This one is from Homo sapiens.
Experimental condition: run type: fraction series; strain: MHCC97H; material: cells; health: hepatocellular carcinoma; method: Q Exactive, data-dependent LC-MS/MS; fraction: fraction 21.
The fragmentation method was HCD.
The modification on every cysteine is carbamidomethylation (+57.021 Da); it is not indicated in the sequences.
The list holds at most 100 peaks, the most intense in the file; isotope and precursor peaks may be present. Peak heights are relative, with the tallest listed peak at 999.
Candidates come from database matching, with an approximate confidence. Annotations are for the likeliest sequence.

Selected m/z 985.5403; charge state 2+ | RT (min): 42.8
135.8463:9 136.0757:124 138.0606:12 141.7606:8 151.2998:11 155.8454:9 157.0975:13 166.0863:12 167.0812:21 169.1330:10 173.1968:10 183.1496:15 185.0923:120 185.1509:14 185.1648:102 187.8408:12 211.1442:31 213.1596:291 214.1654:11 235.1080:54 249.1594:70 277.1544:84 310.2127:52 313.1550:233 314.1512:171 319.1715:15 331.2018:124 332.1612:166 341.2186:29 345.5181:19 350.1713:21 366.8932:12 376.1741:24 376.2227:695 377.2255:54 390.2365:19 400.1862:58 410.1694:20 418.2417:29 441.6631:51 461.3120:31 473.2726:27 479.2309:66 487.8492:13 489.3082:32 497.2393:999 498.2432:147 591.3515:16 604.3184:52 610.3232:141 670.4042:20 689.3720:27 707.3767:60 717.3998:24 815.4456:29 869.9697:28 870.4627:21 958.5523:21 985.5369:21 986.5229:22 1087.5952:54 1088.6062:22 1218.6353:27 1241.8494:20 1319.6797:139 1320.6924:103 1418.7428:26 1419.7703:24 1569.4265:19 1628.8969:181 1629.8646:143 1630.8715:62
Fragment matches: 319.17 y3, 418.24 y4, 604.32 y5, 717.40 y6, 958.55 y8, 1087.60 y9, 1218.64 y10, 1319.68 y11, 1418.74 y12, 1628.90 y14, 213.16 b2, 185.16 a2, 214.17 b2 iso1, 1088.61 y9 iso1, 1320.69 y11 iso1
ID: LVQ(deam)PLVTMEQLLWVSGR, 0.65; or LVQPLVTMEQLLWVSGR at M+1, 0.35
A deamidated peptide is hard to tell from a heavier isotope of the unmodified one.
Protein's organism: Homo sapiens